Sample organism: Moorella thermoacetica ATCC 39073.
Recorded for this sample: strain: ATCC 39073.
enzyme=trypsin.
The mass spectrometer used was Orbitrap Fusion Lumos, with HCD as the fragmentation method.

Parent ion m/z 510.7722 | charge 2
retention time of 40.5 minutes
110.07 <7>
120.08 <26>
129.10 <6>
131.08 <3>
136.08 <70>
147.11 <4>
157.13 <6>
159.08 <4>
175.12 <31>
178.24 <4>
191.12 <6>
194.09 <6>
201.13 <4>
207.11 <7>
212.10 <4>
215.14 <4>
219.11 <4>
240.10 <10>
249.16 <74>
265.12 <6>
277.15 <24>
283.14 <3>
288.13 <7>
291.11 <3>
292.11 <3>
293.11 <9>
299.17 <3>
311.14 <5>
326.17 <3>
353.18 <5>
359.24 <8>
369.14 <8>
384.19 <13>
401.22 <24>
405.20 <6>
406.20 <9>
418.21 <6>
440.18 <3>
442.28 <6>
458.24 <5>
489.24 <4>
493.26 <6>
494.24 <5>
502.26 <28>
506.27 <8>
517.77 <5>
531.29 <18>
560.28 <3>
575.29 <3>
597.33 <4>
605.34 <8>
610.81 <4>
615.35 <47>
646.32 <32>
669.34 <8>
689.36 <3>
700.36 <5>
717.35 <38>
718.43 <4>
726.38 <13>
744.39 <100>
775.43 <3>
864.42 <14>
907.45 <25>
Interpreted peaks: y1 175.12, y3 401.22, y4 502.26, y5 615.35, y6 744.39, y7 907.45, b2 277.15, b3 406.20, y3-NH3 384.19, y5-H2O 597.33, y5-H2O(2+) 299.17, y6-H2O 726.38, a2 249.16, int. LT 215.14, int. YE-CO 265.12, int. YE 293.11, imm. Y 136.08
Rank 1: LYELTPER 0.99
Modifications: none; Theoretical neutral mass: 1019.5288 Da; Precursor error: +1.1 ppm; Matched intensity: 58%; Cleavages seen: 6 of 7; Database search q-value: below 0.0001; Protein match: Aspartate carbamoyltransferase catalytic subunit (pyrB, Q2RK43); Residues: 243-250; Species: Moorella thermoacetica; Order not shown by the fragments: P6-E7
Another precursor seems to contribute: ASFADLQDR, charge 2, m/z 511.75; its peaks: b2 159.08, y3 418.21, y4 531.29, y5 646.32, y6 717.35, y7 864.42